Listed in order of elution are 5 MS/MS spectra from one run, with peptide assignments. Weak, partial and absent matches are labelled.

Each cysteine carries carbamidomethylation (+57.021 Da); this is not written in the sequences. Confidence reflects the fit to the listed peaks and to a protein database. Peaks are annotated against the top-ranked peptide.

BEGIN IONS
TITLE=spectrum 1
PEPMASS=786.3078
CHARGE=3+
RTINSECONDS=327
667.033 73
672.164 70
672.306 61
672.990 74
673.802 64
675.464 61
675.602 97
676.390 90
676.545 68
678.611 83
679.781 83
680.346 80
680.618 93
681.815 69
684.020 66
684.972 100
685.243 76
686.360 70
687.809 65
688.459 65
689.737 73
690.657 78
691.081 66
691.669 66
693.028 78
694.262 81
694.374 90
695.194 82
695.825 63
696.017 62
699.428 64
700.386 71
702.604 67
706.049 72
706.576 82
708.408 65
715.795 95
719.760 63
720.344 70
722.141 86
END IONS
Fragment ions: none
Candidate peptides: no confident match

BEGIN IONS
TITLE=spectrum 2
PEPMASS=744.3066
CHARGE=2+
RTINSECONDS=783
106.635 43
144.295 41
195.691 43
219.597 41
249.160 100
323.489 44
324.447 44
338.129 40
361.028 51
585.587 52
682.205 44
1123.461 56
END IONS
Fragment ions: none
Candidate peptides: unknown

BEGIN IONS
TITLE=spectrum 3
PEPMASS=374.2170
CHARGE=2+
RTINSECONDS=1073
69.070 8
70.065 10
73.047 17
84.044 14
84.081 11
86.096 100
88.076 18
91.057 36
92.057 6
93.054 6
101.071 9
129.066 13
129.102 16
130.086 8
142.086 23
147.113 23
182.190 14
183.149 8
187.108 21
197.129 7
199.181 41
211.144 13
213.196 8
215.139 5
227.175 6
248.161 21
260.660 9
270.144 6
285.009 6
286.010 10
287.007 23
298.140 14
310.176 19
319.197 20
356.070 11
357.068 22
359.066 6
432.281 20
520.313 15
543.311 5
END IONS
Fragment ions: none
Candidate peptides: no confident match

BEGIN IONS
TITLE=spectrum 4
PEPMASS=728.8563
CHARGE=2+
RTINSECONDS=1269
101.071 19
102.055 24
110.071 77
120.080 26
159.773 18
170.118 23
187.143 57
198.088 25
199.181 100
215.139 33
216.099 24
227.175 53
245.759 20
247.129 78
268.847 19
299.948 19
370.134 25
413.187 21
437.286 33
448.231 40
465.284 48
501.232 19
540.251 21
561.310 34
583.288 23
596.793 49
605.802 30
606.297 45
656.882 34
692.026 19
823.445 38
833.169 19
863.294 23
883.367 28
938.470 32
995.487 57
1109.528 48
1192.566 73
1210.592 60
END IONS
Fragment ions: none
Candidate peptides: unidentified

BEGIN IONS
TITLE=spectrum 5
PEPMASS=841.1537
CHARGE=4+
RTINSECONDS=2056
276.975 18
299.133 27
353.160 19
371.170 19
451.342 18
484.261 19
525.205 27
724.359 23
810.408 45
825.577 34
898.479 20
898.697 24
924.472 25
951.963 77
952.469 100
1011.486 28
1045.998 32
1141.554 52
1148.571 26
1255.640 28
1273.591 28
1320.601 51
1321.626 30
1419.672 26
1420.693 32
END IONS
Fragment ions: 952.47 y17++ isotope, 951.96 y17++, 1320.60 y12, 810.41 y15++, 1011.49 y9, 1273.59 b13, 299.13 internal PSN, 1148.57 y10, 1419.67 y13, 924.47 y8, 724.36 y6, 371.17 internal PWS, 353.16 internal PWS-H2O
Candidate peptides:
1. GFEAGGQNTPSNIWPWSIVGDHSSIYVATDR | 90%

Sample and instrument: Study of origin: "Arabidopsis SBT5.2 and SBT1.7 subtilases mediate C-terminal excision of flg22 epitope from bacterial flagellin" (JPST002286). Apoplastic fluid or o-chlorophenol-extracted culture medium proteins (or gel pieces) reduced with TCEP, alkylated, Lys-C/trypsin digested, C18 desalted; flagellin digests extracted without trypsin. Nano-LC C18, Q Exactive DDA, HCD top10. Conditions of this sample: organism: Arabidopsis thaliana; strain: Columbia; material: native 2D gel piece of submerged culture medium; genotype: wild type; medium: B5 liquid medium with 1% sucrose; extract: in-gel Lys-C/trypsin digest. Proteins were cut into peptides with trypsin. Acquired on Q Exactive with HCD.